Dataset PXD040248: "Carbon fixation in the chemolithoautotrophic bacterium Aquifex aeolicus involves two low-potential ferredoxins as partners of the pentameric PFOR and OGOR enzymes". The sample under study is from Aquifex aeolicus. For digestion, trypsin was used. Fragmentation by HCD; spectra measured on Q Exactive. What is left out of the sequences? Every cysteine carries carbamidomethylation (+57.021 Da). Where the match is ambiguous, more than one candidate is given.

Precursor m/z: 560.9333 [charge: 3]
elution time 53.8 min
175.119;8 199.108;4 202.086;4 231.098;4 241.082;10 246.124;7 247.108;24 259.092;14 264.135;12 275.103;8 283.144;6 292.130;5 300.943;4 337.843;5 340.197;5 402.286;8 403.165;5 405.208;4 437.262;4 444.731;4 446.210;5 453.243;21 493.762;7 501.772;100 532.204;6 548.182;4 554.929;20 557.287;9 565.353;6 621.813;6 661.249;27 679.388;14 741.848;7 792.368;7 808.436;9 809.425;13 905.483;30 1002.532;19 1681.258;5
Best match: QYEEEPPENYKVR
ID confidence: high, 99%
Modified residues: none
Calculated monoisotopic mass: 1679.7791 Da
Mass error: -0.6 ppm
Protein match: Lysine--tRNA ligase (lysS, O67258)
Position in protein: 56-68
Precursor neutral mass: 1679.778 Da
Stretches of unproven order: Q1-Y2, K11-V12
Peak assignments:
  175.119 y1
  402.286 y3
  565.353 y4
  679.388 y5
  340.197 y5(2+)
  808.436 y6
  905.483 y7
  453.243 y7(2+)
  1002.532 y8
  501.772 y8(2+)
  292.130 b2
  444.731 y7-NH3(2+)
  557.287 y9-H2O(2+)
  621.813 y10-H2O(2+)
  275.103 b2-NH3
  403.165 b3-H2O
  532.204 b4-H2O
  661.249 b5-H2O
  264.135 a2
  554.929 precursor-H2O(3+)
  231.098 int EE-CO
  241.082 int EE-H2O
  259.092 int EE